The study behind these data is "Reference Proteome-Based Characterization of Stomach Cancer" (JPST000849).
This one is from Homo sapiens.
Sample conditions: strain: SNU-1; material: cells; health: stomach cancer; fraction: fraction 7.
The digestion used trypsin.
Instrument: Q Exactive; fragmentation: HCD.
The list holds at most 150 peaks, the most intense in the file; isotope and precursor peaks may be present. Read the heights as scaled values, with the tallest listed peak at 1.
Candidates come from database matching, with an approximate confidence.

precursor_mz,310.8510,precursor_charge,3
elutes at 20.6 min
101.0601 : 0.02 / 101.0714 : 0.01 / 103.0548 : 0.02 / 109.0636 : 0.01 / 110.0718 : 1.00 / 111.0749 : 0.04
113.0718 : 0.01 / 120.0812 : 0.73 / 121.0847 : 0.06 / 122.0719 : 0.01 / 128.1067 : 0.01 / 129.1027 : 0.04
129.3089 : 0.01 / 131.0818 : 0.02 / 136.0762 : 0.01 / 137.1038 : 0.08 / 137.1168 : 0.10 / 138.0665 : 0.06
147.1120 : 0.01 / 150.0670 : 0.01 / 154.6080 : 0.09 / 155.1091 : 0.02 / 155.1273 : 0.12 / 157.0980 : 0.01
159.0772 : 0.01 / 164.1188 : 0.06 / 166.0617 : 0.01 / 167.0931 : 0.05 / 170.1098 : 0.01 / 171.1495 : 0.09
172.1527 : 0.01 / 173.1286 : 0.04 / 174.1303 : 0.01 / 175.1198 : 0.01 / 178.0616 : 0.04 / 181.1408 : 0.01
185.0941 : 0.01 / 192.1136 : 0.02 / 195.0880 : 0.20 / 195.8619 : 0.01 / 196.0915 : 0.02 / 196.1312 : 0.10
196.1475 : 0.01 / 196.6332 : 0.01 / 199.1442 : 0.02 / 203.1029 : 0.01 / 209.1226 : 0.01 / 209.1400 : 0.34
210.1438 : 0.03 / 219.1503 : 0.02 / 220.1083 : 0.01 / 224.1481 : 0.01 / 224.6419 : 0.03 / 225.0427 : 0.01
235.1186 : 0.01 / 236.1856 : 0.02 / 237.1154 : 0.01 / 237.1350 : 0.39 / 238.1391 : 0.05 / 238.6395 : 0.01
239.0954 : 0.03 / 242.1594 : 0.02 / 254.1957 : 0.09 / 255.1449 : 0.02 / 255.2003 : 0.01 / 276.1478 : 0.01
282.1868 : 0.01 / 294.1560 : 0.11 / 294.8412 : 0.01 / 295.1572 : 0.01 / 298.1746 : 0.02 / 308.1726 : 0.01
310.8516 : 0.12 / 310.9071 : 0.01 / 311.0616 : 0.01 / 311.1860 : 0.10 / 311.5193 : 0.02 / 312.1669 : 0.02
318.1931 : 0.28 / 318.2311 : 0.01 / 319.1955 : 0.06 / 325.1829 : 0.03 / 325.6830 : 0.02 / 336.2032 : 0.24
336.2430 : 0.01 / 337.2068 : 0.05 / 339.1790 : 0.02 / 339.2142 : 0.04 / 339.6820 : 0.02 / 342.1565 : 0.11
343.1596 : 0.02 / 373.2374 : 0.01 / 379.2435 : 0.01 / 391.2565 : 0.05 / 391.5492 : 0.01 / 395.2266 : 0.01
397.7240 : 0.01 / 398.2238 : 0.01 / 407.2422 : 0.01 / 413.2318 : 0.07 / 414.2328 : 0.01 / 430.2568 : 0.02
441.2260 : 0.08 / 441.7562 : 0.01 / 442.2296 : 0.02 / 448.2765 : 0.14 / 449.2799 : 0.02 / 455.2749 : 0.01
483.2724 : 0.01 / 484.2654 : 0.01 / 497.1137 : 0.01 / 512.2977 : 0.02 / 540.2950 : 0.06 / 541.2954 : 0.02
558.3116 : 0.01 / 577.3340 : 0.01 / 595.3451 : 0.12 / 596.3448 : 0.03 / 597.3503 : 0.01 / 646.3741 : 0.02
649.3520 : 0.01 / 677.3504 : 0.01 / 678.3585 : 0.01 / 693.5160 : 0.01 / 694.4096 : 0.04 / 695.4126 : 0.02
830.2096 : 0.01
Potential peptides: {"HVVFGHVK[Label:13C(6)15N(2)]": "99%"}
Mods: a heavy SILAC label on K8; Chemical formula: C38[13C]6H67N11[15N]2O9; Calculated mass: 929.5327 Da; Precursor error: -1.6 ppm; Bonds covered: 6 of 7; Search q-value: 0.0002; Protein: Peptidyl-prolyl cis-trans isomerase F, mitochondrial (PPIF, P30405); Order not shown by the fragments: H1-V2
Ion assignments: 110.0718 -> immonium H | 111.0749 -> immonium H isotope | 120.0812 -> immonium F | 121.0847 -> immonium F isotope | 137.1168 -> y1-H2O | 155.1273 -> y1 | 167.0931 -> int. GH-CO | 171.1495 -> int. VV-CO | 172.1527 -> int. VV-CO isotope | 195.0880 -> int. GH | 196.0915 -> int. GH isotope | 196.1312 -> y3++ | 196.6332 -> y3++ isotope | 199.1442 -> int. VV | 209.1400 -> a2 | 210.1438 -> a2 isotope | 224.6419 -> y4++ | 236.1856 -> y2-H2O | 237.1350 -> b2 | 238.1391 -> b2 isotope | 254.1957 -> y2 | 255.2003 -> y2 isotope | 294.1560 -> int. GHV | 295.1572 -> int. GHV isotope | 298.1746 -> y5++ | 310.8516 -> precursor+++ | 311.1860 -> precursor+++ isotope | 311.5193 -> precursor+++ 2nd isotope | 318.1931 -> b3-H2O | 319.1955 -> b3-H2O isotope | 336.2032 -> b3 | 337.2068 -> b3 isotope | 339.1790 -> b6++ | 339.6820 -> b6++ isotope | 342.1565 -> int. FGH | 343.1596 -> int. FGH isotope | 391.2565 -> y3 | 441.2260 -> int. VFGH | 442.2296 -> int. VFGH isotope | 448.2765 -> y4 | 449.2799 -> y4 isotope | 455.2749 -> a4 | 483.2724 -> b4 | 512.2977 -> a5 | 540.2950 -> b5 | 541.2954 -> b5 isotope | 595.3451 -> y5 | 596.3448 -> y5 isotope | 597.3503 -> y5 2nd isotope | 677.3504 -> b6 | 678.3585 -> b6 isotope | 694.4096 -> y6 | 695.4126 -> y6 isotope